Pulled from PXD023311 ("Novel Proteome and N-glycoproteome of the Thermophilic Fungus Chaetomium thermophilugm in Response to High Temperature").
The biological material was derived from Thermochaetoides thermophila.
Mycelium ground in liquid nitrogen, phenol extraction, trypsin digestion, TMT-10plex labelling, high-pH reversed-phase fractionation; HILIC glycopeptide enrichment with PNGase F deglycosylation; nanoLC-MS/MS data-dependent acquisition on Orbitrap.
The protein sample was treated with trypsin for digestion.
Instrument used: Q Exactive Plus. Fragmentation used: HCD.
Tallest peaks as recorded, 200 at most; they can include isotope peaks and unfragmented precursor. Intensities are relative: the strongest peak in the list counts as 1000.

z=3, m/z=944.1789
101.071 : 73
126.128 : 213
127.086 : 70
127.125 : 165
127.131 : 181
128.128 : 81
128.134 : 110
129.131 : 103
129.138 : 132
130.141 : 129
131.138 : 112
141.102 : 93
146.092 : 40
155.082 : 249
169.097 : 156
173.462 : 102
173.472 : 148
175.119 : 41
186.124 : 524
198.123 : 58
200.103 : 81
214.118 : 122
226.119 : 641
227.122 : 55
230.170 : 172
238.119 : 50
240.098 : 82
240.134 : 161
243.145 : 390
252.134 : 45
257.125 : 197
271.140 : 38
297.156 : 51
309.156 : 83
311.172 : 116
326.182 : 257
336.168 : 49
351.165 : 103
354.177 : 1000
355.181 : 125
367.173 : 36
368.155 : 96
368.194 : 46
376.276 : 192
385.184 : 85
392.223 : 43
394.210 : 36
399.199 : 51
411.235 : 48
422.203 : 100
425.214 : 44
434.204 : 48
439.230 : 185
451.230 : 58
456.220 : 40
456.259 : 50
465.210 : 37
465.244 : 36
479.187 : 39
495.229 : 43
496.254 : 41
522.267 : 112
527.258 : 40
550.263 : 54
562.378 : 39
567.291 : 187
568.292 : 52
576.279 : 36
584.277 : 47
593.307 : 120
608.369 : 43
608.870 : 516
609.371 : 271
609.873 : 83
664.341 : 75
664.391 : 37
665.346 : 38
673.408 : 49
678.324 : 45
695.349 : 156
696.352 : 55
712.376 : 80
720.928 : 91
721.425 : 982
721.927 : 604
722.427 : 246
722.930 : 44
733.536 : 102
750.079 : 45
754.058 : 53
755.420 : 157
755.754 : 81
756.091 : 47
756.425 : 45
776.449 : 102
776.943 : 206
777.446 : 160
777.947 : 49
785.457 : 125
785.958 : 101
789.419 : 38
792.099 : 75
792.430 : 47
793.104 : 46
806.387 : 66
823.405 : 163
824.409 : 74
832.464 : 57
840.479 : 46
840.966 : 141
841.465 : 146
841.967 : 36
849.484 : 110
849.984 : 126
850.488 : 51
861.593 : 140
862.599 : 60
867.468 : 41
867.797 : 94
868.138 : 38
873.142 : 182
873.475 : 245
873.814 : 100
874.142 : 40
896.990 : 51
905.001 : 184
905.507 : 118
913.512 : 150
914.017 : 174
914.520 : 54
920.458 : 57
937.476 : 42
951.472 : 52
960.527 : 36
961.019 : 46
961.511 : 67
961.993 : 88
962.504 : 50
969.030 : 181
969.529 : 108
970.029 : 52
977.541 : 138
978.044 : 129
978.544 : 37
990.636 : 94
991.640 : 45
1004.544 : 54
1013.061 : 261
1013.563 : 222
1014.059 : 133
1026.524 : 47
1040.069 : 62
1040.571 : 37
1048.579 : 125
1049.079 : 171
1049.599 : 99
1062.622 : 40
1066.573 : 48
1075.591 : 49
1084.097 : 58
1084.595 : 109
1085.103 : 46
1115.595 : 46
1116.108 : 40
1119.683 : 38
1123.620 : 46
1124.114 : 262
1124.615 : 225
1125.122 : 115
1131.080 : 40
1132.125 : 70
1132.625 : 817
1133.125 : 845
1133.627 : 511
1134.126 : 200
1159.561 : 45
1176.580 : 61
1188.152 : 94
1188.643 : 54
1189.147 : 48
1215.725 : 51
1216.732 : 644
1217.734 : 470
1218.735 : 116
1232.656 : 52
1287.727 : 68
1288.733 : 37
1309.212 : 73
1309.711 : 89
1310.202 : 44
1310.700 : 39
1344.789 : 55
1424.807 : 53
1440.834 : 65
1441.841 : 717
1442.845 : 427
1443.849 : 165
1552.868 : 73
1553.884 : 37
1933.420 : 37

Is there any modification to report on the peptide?
Yes, it carries a TMT 6/10/11-plex tag on K21 and a TMT 6/10/11-plex tag on K22.

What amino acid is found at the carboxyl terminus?
Lysine (K)

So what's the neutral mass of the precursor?
2829.515 Da, which is the difference m/z − 1.00728 multiplied by 3.

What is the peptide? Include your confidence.
* NVPGAQPAAAQQQQPQPEEQK[TMT6plex]K[TMT6plex] - near certain

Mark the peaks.
mz,ion
354.177,int. QQP
721.425,y8++
1133.125,y16++ iso1
1132.625,y16++
1441.841,y8+
1216.732,y6+
226.119,int. QP
721.927,y8++ iso1
186.124,a2+
608.870,y6++
1133.627,y16++ iso2
1217.734,y6+ iso1
1442.845,y8+ iso1
609.371,y6++ iso1
1124.114,y16-NH3++
1013.061,y13++
155.082,int. PG
722.427,y8++ iso2
873.475,y20+++ iso1
1124.615,y16-NH3++ iso1
1013.563,y13++ iso1
126.128,reporter ion
776.943,y9-NH3++
1134.126,y16++ iso3
257.125,int. QQ
376.276,y1+
567.291,b6+
439.230,b5+
905.001,y11-NH3++
873.142,y20+++
969.030,y12-NH3++
127.131,reporter ion
914.017,y11++ iso1
230.170,whole tag
1049.079,y14++ iso1
127.125,reporter ion
1443.849,y8+ iso2
240.134,int. PAA
777.446,y9-NH3++ iso1
169.097,int. PA
913.512,y11++
841.465,int. PEEQK[TMT6plex]
840.966,y10-NH3++
861.593,y3+
977.541,y12++
1014.059,y13++ iso2
129.138,reporter ion
130.141,reporter ion
978.044,y12++ iso1
849.984,y10++ iso1
355.181,int. QQP iso1
785.457,y9++
1048.579,y14++
214.118,b2+
905.507,y11-NH3++ iso1
1218.735,y6+ iso2
311.172,b3+
1125.122,y16-NH3++ iso2
522.267,int. PGAQPA
131.138,reporter ion
849.484,y10++
128.134,reporter ion
1084.595,y15++ iso1
969.529,y12-NH3++ iso1
129.131,reporter ion
351.165,b4-NH3+
733.536,y2+
776.449,y9-H2O++
785.958,y9++ iso1
422.203,b5-NH3+
873.814,y20+++ iso2
1188.152,y17-NH3++
990.636,y4+
141.102,int. PA-CO
1309.711,y20++ iso1
385.184,int. QQQ
609.873,y6++ iso2
128.128,reporter ion
200.103,int. AQ
664.341,b7+
1552.868,y9-NH3+
101.071,immonium Q
1309.212,y20++
127.086,int. PG-CO
1040.069,y14-NH3++
862.599,y3+ iso1
1084.097,y15++
198.123,int. QP-CO
451.230,int. QPQP
1344.789,y7+
227.122,int. QP iso1
1004.544,y13-NH3++
550.263,b6-NH3+
914.520,y11++ iso2
1424.807,y8-NH3+
970.029,y12-NH3++ iso2
568.292,b6+ iso1
399.199,int. AAQQ
297.156,int. AQP
850.488,y10++ iso2
777.947,y9-NH3++ iso2
1075.591,y15-NH3++
411.235,a5+
368.194,b4+
840.479,y10-H2O++
1085.103,y15++ iso2
1123.620,y16-H2O++
991.640,y4+ iso1
1310.202,y20++ iso2
722.930,y8++ iso3
874.142,y20+++ iso3
456.220,int. AQQQ
1310.700,y20++ iso3
1119.683,y5+
665.346,b7+ iso1
271.140,int. AAQ
1040.571,y14-NH3++ iso1
978.544,y12++ iso2
1553.884,y9-NH3+ iso1
664.391,y7-NH3++